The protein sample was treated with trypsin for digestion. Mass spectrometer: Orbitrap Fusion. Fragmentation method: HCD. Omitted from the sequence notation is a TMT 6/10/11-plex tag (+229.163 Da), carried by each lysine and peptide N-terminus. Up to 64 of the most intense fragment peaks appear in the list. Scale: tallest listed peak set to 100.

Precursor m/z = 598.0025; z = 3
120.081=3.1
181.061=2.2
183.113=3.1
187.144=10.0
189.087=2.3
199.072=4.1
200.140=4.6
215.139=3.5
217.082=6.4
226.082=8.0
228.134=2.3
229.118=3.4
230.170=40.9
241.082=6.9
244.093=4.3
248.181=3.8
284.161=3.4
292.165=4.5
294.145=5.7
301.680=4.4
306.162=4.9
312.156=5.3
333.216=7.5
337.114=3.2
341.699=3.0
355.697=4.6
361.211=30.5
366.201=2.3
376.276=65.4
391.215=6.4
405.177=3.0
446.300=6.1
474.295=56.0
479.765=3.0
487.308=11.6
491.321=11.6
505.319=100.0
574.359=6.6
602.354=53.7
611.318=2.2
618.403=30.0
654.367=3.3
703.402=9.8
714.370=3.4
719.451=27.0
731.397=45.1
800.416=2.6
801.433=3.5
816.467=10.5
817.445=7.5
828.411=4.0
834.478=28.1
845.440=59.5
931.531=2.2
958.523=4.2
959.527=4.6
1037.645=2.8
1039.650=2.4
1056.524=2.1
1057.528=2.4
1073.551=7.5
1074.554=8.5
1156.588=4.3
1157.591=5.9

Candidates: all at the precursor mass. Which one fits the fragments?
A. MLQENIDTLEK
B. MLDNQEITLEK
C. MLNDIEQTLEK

The answer is A. Matched b and y ions stand at 12 for A, 8 for B and 7 for C.

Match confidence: 0.99
Fragment annotation:
| m/z | ion |
|---|---|
| 505.319 | y2 |
| 376.276 | y1 |
| 845.440 | b5 |
| 474.295 | b2 |
| 602.354 | b3 |
| 731.397 | b4 |
| 230.170 | whole tag |
| 361.211 | b1 |
| 618.403 | y3 |
| 834.478 | y5 |
| 719.451 | y4 |
| 487.308 | y2-H2O |
| 816.467 | y5-H2O |
| 187.144 | internal TL-CO |
| 703.402 | a4 |
| 1074.554 | b7 13C |
| 226.082 | internal EN-H2O |
| 333.216 | a1 |
| 817.445 | y5-NH3 |
| 1073.551 | b7 |
| 574.359 | a3 |
| 217.082 | internal DT |
| 446.300 | a2 |
| 1157.591 | b8-H2O 13C |
| 959.527 | b6 13C |
| 200.140 | internal NI-CO |
| 1156.588 | b8-H2O |
| 244.093 | internal EN |
| 958.523 | b6 |
| 199.072 | internal DT-H2O |
| 828.411 | b5-NH3 |
| 215.139 | internal TL |
| 714.370 | b4-NH3 |
| 229.118 | internal ID |
| 1057.528 | b7-NH3 13C |
| 189.087 | internal DT-CO |
| 228.134 | internal NI |
| 1056.524 | b7-NH3 |